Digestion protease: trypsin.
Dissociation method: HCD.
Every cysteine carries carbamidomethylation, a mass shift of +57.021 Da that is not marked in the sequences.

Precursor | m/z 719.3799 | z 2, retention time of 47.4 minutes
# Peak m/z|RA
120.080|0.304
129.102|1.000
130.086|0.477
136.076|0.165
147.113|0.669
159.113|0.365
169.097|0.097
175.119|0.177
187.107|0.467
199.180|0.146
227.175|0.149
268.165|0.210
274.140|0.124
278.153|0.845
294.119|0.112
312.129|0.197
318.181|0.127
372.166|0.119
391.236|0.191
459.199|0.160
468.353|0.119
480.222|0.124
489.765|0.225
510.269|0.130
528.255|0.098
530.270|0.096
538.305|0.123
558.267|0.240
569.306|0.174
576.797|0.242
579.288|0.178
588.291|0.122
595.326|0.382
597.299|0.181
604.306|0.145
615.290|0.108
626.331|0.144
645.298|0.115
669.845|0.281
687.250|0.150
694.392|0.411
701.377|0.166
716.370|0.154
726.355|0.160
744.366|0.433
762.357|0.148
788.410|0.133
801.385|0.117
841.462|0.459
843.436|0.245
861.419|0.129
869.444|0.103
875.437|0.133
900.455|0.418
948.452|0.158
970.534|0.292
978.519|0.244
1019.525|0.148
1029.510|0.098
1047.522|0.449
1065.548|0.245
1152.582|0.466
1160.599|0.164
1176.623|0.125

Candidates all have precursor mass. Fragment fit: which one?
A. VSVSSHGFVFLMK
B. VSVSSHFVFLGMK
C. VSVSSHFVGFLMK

Select C (VSVSSHFVGFLMK). Match counts for b and y ions: 18 for A, 17 for B and 21 for C.

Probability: 0.99
Fragment matches: {"immonium F": 120.08, "y1-H2O": 129.10, "y1-NH3": 130.09, "y1": 147.11, "a2": 159.11, "b2-H2O": 169.10, "b2": 187.11, "b3-H2O": 268.17, "internal-SVS": 274.14, "y2": 278.15, "internal-SSH-H2O": 294.12, "internal-SSH": 312.13, "internal-GFL": 318.18, "internal-SHF": 372.17, "y3": 391.24, "internal-SSHF": 459.20, "y8^2+": 489.77, "y4": 538.31, "a6": 569.31, "y10^2+": 576.80, "b6-H2O": 579.29, "y5": 595.33, "b6": 597.30, "y11^2+": 626.33, "y12^2+": 669.85, "y6": 694.39, "a7": 716.37, "b7-H2O": 726.36, "b7": 744.37, "y7": 841.46, "b8": 843.44, "b9": 900.46, "y8": 978.52, "a10": 1019.53, "b10-H2O": 1029.51, "b10": 1047.52, "y9": 1065.55, "y10": 1152.58, "b11": 1160.60}